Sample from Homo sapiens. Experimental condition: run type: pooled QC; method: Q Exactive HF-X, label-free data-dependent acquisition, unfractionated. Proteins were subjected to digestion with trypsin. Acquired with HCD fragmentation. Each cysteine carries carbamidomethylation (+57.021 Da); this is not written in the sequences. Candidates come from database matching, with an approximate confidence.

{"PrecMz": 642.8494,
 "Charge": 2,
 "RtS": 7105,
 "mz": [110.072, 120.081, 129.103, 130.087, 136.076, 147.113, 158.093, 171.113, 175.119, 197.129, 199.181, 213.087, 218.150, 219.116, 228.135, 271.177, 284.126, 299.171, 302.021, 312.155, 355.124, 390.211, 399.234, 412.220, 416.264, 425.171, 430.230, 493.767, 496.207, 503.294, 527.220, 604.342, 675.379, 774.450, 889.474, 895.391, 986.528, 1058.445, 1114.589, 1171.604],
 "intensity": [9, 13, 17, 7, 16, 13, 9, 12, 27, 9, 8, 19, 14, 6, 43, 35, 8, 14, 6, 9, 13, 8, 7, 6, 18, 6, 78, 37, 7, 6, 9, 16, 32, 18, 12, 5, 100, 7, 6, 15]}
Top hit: IGGAPDVATLTGGR 99%
Formula: C54H93N17O19
Precursor mass error: +0.7 ppm
Bond coverage: 11 of 13
Protein's organism: Homo sapiens
Precursor neutral mass: 1283.684 Da
Peptide ends: one end was not made by the enzyme
Assigned peaks: y10 (986.53), b3 (228.14), y10^2 (493.77), a4 (271.18), y7 (675.38), y1 (175.12), int. PD (213.09), y8 (774.45), y6 (604.34), y13 (1171.60), b4 (299.17), b2 (171.11), y9 (889.47), y1-NH3 (158.09), int. PDV (312.16), y4 (390.21), int. APD (284.13), y12 (1114.59), y5 (503.29)